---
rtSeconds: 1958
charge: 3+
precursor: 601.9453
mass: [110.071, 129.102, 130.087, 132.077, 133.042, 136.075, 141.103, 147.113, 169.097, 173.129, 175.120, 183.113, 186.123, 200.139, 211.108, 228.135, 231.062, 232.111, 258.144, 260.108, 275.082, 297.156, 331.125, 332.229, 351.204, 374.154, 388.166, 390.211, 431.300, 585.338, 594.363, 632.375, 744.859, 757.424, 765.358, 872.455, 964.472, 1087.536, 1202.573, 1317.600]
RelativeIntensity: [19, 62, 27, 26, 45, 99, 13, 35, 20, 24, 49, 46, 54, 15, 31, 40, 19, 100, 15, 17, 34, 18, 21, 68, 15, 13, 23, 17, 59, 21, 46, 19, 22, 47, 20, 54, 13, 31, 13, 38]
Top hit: LNC[Carbamidomethyl]VDDSQDYYVGKK
P(correct): 0.99
Other candidates: none
Monoisotopic mass: 1802.8145 Da
Mass error: -0.2 ppm
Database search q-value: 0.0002
From protein: Prostate stem cell antigen (PSCA, O43653)
Protein positions: 59-73
Observed mass: 1802.814 Da
Specificity: one end was not made by the enzyme
Ion assignments: y1-18 at 129.102, y1-17 at 130.087, immonium C(cam) at 133.042, immonium Y at 136.075, y1 at 147.113, internal-GK at 186.123, a2 at 200.139, b2-17 at 211.108, b2 at 228.135, internal-DD at 231.062, internal-C[Carbamidomethyl]V-28 at 232.111, internal-C[Carbamidomethyl]V at 260.108, internal-NC[Carbamidomethyl] at 275.082, internal-DSQ at 331.125, y3 at 332.229, b3 at 388.166, y4 at 431.300, y5 at 594.363, y6 at 757.424, y7 at 872.455, y9 at 1087.536, y10 at 1202.573, y11 at 1317.600

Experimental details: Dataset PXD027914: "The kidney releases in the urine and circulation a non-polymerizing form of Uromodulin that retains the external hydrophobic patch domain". Sample origin: Homo sapiens. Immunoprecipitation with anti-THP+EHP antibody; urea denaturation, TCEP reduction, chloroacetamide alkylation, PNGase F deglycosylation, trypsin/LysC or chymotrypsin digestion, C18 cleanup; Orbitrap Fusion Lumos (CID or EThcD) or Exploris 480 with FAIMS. Sample conditions: material: urine; method: Orbitrap Exploris 480, FAIMS 3 compensation voltages, 180 min gradient. The proteins had been digested by trypsin. Dissociation method: HCD.